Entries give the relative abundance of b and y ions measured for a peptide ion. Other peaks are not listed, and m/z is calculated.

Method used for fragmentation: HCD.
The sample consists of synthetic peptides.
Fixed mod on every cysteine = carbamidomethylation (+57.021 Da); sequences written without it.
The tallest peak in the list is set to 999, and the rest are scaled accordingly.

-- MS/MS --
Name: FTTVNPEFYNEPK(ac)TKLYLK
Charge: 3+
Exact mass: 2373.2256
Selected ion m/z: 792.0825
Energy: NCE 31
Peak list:
147.113 (rel. 170) (y(1))
249.123 (rel. 240) (b(2))
260.197 (rel. 170) (y(2))
350.171 (rel. 60) (b(3))
423.260 (rel. 160) (y(3))
449.239 (rel. 20) (b(4))
516.826 (rel. 200) (y(8)++)
536.344 (rel. 100) (y(4))
563.282 (rel. 60) (b(5))
638.369 (rel. 70) (y(10)++)
664.439 (rel. 90) (y(5))
719.901 (rel. 70) (y(11)++)
765.487 (rel. 100) (y(6))
793.435 (rel. 230) (y(12)++)
857.956 (rel. 80) (y(13)++)
906.483 (rel. 999) (y(14)++)
935.592 (rel. 30) (y(7))
963.504 (rel. 350) (y(15)++)
1013.038 (rel. 50) (y(16)++)
1032.645 (rel. 639) (y(8))
1063.562 (rel. 110) (y(17)++)
1114.567 (rel. 20) (b(18)++)
1161.688 (rel. 110) (y(9))
1275.731 (rel. 230) (y(10))
1438.794 (rel. 170) (y(11))
1585.862 (rel. 100) (y(12))
1811.958 (rel. 20) (y(14))

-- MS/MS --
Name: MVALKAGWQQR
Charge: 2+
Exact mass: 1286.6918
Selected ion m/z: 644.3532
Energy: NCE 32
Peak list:
175.119 (rel. 70) (y(1))
231.116 (rel. 420) (b(2))
272.170 (rel. 20) (b(5)++)
302.153 (rel. 759) (b(3))
415.237 (rel. 60) (b(4))
431.236 (rel. 50) (y(3))
437.238 (rel. 240) (y(7)++)
493.780 (rel. 120) (y(8)++)
529.299 (rel. 230) (y(9)++)
543.332 (rel. 10) (b(5))
578.833 (rel. 100) (y(10)++)
614.369 (rel. 90) (b(6))
617.315 (rel. 70) (y(4))
671.391 (rel. 20) (b(7))
674.337 (rel. 480) (y(5))
745.374 (rel. 999) (y(6))
873.469 (rel. 599) (y(7))
986.553 (rel. 200) (y(8))
1057.590 (rel. 330) (y(9))
1156.659 (rel. 30) (y(10))

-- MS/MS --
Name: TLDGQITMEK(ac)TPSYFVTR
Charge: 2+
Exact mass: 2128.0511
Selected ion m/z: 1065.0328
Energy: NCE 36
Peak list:
175.119 (rel. 260) (y(1))
215.139 (rel. 350) (b(2))
276.167 (rel. 140) (y(2))
330.166 (rel. 200) (b(3))
375.235 (rel. 70) (y(3))
387.187 (rel. 50) (b(4))
515.246 (rel. 180) (b(5))
522.303 (rel. 130) (y(4))
869.452 (rel. 999) (y(7))
927.453 (rel. 50) (b(16)++)
970.499 (rel. 460) (y(8))
1140.605 (rel. 430) (y(9))
1269.647 (rel. 450) (y(10))
1400.688 (rel. 430) (y(11))
1501.736 (rel. 749) (y(12))
1614.820 (rel. 190) (y(13))

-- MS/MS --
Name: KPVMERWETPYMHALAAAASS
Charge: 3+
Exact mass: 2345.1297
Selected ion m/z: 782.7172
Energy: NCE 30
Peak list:
106.050 (rel. 400) (y(1))
193.082 (rel. 999) (y(2))
226.155 (rel. 228) (b(2))
579.292 (rel. 171) (b(9)++)
595.287 (rel. 114) (y(12)++)
709.350 (rel. 371) (b(11)++)
774.871 (rel. 828) (b(12)++)
843.400 (rel. 713) (b(13)++)
878.919 (rel. 970) (b(14)++)
935.461 (rel. 713) (b(15)++)
970.979 (rel. 799) (b(16)++)
1006.498 (rel. 628) (b(17)++)
1042.016 (rel. 428) (b(18)++)
1077.535 (rel. 371) (b(19)++)
1109.525 (rel. 200) (y(20)++)

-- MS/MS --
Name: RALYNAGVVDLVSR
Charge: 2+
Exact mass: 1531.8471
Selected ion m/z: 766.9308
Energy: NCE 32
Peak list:
175.119 (rel. 272) (y(1))
474.303 (rel. 999) (y(4))
746.394 (rel. 182) (b(7))
845.463 (rel. 91) (b(8))
1059.558 (rel. 818) (b(10))
1172.642 (rel. 91) (b(11))
1376.753 (rel. 91) (y(13))

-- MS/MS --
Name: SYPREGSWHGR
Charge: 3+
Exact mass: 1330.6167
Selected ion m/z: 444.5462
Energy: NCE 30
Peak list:
175.119 (rel. 30) (y(1))
185.103 (rel. 40) (y(3)++)
232.140 (rel. 40) (y(2))
251.103 (rel. 20) (b(2))
369.199 (rel. 70) (y(3))
492.742 (rel. 20) (y(8)++)
541.268 (rel. 999) (y(9)++)
555.279 (rel. 10) (y(4))
622.800 (rel. 30) (y(10)++)
777.353 (rel. 20) (b(7))
828.375 (rel. 20) (y(7))

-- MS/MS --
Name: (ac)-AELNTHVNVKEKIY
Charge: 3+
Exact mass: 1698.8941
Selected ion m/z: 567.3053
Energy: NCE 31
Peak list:
182.081 (rel. 490) (y(1))
243.098 (rel. 869) (b(2))
295.165 (rel. 240) (y(2))
423.260 (rel. 200) (y(3))
447.258 (rel. 140) (y(7)++)
496.792 (rel. 150) (y(8)++)
552.303 (rel. 200) (y(4))
565.322 (rel. 549) (y(9)++)
615.846 (rel. 470) (y(10)++)
672.867 (rel. 999) (y(11)++)
680.398 (rel. 300) (y(5))
729.409 (rel. 879) (y(12)++)
793.930 (rel. 480) (y(13)++)
893.509 (rel. 240) (y(7))
992.578 (rel. 230) (y(8))

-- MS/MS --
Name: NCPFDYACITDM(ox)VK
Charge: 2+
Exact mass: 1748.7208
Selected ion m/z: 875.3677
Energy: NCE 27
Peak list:
147.113 (rel. 40) (y(1))
246.181 (rel. 30) (y(2))
275.081 (rel. 769) (b(2))
372.134 (rel. 70) (b(3))
393.217 (rel. 70) (y(3))
508.244 (rel. 80) (y(4))
519.202 (rel. 20) (b(4))
609.291 (rel. 210) (y(5))
634.229 (rel. 40) (b(5))
689.805 (rel. 10) (y(11)++)
722.375 (rel. 90) (y(6))
738.331 (rel. 999) (y(12)++)
797.292 (rel. 30) (b(6))
818.346 (rel. 170) (y(13)++)
868.329 (rel. 40) (b(7))
882.406 (rel. 280) (y(7))
953.443 (rel. 340) (y(8))
1028.360 (rel. 10) (b(8))
1116.506 (rel. 280) (y(9))
1231.533 (rel. 290) (y(10))
1378.602 (rel. 100) (y(11))
1475.655 (rel. 869) (y(12))